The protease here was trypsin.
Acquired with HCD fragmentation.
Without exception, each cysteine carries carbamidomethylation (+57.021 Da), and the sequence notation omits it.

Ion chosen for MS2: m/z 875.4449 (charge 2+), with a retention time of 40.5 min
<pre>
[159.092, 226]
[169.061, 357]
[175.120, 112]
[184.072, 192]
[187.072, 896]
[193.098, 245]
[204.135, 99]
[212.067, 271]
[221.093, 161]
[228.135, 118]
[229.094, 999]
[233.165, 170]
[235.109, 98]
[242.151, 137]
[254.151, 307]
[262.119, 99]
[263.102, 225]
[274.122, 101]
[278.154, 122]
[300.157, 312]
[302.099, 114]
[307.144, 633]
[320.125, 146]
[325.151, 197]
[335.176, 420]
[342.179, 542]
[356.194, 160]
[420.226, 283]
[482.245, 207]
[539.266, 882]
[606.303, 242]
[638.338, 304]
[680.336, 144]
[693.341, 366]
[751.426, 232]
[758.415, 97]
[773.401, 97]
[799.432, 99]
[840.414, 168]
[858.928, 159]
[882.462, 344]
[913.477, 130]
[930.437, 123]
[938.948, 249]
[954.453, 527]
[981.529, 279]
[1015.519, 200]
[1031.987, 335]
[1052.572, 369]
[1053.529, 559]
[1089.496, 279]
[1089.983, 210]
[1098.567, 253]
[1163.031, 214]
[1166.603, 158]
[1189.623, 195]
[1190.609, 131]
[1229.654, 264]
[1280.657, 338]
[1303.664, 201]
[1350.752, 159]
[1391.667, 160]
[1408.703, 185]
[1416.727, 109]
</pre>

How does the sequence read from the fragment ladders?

Given a precursor m/z of 875.4449 and a charge of 2+, the neutral mass equals 1748.875 Da.

y ladder from the C-terminus, baseline water + proton = 19.018:
y2 307.144: +288.126 = a gap (could be C(+57.02) + K, in either order)
y3 420.226: +113.082 = L/I
y4 606.303: +186.077 = W
y5 693.341: +87.038 = S
y6 840.414: +147.073 = F
y7 954.453: +114.039 = N
y8 1053.529: +99.076 = V
y9 1166.603: +113.074 = L/I
y10 1280.657: +114.054 = N
y11 1408.703: +128.046 = Q
From the last y ion to the whole peptide (MH+): 341.18 = an open gap

Series: b; read from: N-terminus; start: a proton (1.007):
b2 229.094: +228.087 = a gap (could be M + P, or N + N, in either order)
b3 342.179: +113.085 = L/I

These singly charged ions give only part of the sequence: {228.087}LQNLVNFSWL{288.126}. Read L as L or I.

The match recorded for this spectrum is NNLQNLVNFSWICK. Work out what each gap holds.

- NN: calculated 228.086, observed 228.087
- C(+57.02)K: calculated 288.126, observed 288.126
The peptide's calculated mass is 1748.867 Da.

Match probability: 99%
Peaks accounted for:
b(2)	229.094
y(2)	307.144
y(8)	1053.529
b(3)	342.179
y(7)	954.453
y(5)	693.341
y(10)	1280.657
y(3)	420.226
b(2)-NH3	212.067
y(4)	606.303
Imm-W	159.092
b(3)-NH3	325.151
y(11)	1408.703
y(6)	840.414
y(11)-NH3	1391.667
internal NLQ	356.194
y(9)	1166.603
b(6)-NH3	680.336
Likely co-fragmented peptide: EGIFDGECGDQLNHAVMLVGFGMK (3+, m/z 875.41): b(2) 187.072, y(2) 278.154, b(3) 300.157, y(3) 335.176, y(4) 482.245, y(5) 539.266, y(6) 638.338, y(8) 882.462, y(9) 981.529, y(10) 1052.572, y(11) 1189.623, y(12) 1303.664